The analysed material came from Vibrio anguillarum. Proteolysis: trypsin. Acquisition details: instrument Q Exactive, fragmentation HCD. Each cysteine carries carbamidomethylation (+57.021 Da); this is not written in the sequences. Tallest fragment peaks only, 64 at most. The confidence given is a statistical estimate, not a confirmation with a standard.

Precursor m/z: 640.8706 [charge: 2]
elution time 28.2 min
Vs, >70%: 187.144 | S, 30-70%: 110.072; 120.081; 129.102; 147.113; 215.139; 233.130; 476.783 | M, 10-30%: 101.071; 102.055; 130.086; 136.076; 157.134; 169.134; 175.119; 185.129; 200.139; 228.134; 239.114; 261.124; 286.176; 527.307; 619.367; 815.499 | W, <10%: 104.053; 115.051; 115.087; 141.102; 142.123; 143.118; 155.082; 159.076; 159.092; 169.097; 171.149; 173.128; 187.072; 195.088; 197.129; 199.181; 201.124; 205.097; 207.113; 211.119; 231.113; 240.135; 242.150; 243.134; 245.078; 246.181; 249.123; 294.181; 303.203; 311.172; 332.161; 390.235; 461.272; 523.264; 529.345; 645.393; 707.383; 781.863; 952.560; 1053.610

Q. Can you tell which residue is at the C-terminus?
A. K = lysine.

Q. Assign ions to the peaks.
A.
147.11  y(1)
246.18  y(2)
303.20  y(3)
390.24  y(4)
461.27  y(5)
645.39  y(7)
815.50  y(9)
952.56  y(10)
476.78  y(10)++
1053.61  y(11)
527.31  y(11)++
115.05  b(1)
228.13  b(2)
523.26  b(5)
707.38  b(7)
129.10  y(1)-H2O
130.09  y(1)-NH3
286.18  y(3)-NH3
311.17  b(3)-H2O
200.14  a(2)
242.15  int(GLA)
110.07  imm(H)

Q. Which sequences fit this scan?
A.
1) [Carbamyl]-AITHGLAIASGVK [85%]
2) anything else [15%]

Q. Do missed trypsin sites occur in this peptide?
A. No, none.

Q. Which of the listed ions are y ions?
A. y1, y2, y3, y4, y5, y7, y9, y10 and y11.

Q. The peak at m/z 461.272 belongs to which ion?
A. What appears at m/z 461.272 is y(5), namely the last 5 residues (ASGVK), charge 1+.